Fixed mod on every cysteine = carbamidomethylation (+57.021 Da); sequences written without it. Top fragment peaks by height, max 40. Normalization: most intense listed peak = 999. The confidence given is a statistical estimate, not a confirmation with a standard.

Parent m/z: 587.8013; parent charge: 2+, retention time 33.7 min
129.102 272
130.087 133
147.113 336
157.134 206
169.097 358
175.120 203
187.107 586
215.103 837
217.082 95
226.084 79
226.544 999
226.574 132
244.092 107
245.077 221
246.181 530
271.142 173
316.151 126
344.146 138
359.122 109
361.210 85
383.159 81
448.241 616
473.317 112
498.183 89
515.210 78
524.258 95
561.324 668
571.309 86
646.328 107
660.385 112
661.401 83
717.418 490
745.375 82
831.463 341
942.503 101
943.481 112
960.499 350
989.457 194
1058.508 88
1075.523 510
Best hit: VDENGVISDVK
Reliability: 0.99
Modified residues: none
Formula: C49H83N13O20
Calculated mass: 1173.5877 Da
Precursor error: +0.3 ppm
Matched intensity: 73%
Backbone bonds with an ion: 10 of 10
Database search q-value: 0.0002
Peak assignments:
129.102 272 y1-H2O
130.087 133 y1-NH3
147.113 336 y1
157.134 206 none
169.097 358 none
175.120 203 none
187.107 586 a2
215.103 837 b2
217.082 95 int. DE-CO
226.084 79 int. EN-H2O
226.544 999 none
226.574 132 none
244.092 107 int. EN
245.077 221 int. DE
246.181 530 y2
271.142 173 int. NGV
316.151 126 a3
344.146 138 b3
359.122 109 int. DEN
361.210 85 y3
383.159 81 none
448.241 616 y4
473.317 112 none
498.183 89 b5-NH3
515.210 78 b5
524.258 95 none
561.324 668 y5
571.309 86 none
646.328 107 none
660.385 112 y6
661.401 83 none
717.418 490 y7
745.375 82 none
831.463 341 y8
942.503 101 y9-H2O
943.481 112 y9-NH3
960.499 350 y9
989.457 194 none
1058.508 88 y10-NH3
1075.523 510 y10

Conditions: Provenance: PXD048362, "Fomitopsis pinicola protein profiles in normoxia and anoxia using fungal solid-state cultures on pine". Sample species: Fomitopsis pinicola. Proteins were subjected to digestion with trypsin. MS/MS acquired on Orbitrap Exploris 480.